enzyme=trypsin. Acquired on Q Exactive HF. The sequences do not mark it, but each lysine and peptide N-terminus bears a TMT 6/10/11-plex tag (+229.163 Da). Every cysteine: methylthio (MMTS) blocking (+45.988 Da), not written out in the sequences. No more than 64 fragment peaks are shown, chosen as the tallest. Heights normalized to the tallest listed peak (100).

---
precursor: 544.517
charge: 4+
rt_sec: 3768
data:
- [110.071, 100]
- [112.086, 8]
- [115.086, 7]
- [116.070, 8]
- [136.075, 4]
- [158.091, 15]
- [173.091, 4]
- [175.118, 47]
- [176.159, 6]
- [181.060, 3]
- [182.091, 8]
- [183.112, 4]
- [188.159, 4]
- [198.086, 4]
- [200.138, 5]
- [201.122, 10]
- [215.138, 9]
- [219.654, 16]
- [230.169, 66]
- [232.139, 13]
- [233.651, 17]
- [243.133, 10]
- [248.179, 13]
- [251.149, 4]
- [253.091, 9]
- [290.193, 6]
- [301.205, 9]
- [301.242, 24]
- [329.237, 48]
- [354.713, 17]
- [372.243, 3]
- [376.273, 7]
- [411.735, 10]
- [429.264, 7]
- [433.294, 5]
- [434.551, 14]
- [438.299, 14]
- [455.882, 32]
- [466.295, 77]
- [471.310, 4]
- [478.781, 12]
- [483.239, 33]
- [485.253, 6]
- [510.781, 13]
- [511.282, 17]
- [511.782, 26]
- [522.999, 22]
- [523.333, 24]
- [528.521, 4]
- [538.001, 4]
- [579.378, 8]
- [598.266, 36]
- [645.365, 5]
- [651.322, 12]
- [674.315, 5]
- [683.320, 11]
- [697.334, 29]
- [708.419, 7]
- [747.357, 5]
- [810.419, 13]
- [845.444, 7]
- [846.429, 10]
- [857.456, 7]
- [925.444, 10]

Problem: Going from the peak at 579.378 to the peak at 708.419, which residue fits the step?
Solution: The difference is 129.041, which corresponds to glutamate (E), residue mass 129.043.

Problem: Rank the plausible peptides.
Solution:
- VHLENM(ox)GSHDIVDGNHR | 0.99

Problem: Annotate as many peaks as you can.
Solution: 110.071 [H immonium]; 466.295 [b2]; 230.169 [tag ion]; 329.237 [b1]; 175.118 [y1]; 598.266 [y5]; 483.239 [y4]; 455.882 [b10(3+)]; 697.334 [y6]; 301.242 [a1]; 233.651 [b2(2+)]; 354.713 [b4(2+)]; 158.091 [y1-NH3]; 438.299 [a2]; 810.419 [y7]; 683.320 [b10(2+)]; 411.735 [b5(2+)]; 243.133 [int LE]; 925.444 [y8]; 253.091 [int HD]; 215.138 [int LE-CO]; 112.086 [R-NH3 immonium]; 579.378 [b3]; 708.419 [b4]; 290.193 [b3(2+)]; 485.253 [b6(2+)]; 674.315 [b10-H2O(2+)]; 251.149 [int HL]

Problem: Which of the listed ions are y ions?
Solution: y1, y4, y5, y6, y7 and y8.

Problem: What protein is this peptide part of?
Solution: Spectrin beta chain, erythrocytic (Sptb, P15508, Mus musculus), residues 128 to 144; it is shared, with other genes numbering 6.